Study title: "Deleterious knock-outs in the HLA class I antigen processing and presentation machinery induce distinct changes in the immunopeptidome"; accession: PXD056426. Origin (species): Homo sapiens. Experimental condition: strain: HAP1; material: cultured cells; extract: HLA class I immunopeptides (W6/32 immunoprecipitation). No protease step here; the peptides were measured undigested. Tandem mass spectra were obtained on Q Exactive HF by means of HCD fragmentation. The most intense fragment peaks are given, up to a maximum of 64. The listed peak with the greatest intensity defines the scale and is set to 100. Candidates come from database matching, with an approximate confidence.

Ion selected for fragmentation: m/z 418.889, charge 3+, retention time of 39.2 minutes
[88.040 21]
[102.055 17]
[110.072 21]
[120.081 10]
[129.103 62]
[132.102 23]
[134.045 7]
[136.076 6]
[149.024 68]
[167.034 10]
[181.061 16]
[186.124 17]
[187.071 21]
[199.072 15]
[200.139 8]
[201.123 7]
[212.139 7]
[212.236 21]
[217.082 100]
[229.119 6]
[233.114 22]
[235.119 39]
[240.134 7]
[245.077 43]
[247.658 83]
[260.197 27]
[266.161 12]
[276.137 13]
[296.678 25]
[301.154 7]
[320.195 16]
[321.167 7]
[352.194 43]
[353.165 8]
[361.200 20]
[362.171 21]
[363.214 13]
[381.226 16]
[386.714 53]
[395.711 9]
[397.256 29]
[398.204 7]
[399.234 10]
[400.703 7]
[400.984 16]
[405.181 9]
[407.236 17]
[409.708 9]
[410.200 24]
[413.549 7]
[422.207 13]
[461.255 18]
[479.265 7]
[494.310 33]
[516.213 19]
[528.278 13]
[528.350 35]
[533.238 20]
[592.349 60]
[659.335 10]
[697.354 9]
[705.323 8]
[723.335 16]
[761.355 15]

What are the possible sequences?
KEM(+15.99)QLDPHKL
Certainty: secure, 99%

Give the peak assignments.
132.102 y1 +L, 260.197 y2 +K, 397.256 y3 +H, 494.310 y4 +P, 247.658 y4²⁺, 405.181 b3 +KEM(+15.99), 533.238 b4 +Q, 761.355 b6 +LD, 240.134 b2-H2O, 516.213 b4-NH3, 697.354 b6-CH4SO, 363.214 internal-PHK, 88.040 immonium D, 102.055 immonium E, 110.072 immonium H

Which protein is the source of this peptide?
Fibrosin-1-like protein (FBRSL1, Q9HCM7), residues 610 to 619.